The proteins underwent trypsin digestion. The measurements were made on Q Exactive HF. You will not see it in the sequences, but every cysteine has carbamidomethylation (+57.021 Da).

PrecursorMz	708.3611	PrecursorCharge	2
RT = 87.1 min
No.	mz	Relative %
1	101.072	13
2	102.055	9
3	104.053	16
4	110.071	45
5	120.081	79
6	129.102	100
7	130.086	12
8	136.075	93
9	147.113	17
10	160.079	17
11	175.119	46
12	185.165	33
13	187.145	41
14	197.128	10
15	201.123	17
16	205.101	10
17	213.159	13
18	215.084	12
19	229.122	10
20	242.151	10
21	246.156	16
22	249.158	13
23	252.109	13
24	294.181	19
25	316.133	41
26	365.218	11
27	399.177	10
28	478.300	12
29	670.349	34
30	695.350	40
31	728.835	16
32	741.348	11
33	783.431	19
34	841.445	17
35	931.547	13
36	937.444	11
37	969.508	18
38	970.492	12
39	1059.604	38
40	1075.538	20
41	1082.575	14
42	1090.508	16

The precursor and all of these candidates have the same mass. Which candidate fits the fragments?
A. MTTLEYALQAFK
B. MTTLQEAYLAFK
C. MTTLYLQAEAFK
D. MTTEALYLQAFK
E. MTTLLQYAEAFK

It's B: MTTLQEAYLAFK.

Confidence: 0.90
Interpreted peaks: y(1)-H2O = 129.102, imm. Y = 136.075, imm. F = 120.081, b(3)-H2O = 316.133, y(2) = 294.181, y(8) = 969.508, y(1) = 147.113, y(7) = 841.445, imm. M = 104.053, y(9) = 1082.575, imm. Q = 101.072, b(2)-H2O = 215.084, y(4) = 478.300, y(1)-NH3 = 130.086, y(3) = 365.218, a(2) = 205.101, imm. E = 102.055
Likely co-fragmented peptide: RGDILDIYEINQPYPYR, 3+, precursor 709.03. Ions: y(1) = 175.119, b(6) = 670.349, y(5) = 695.350, b(7) = 783.431, b(9) = 1075.538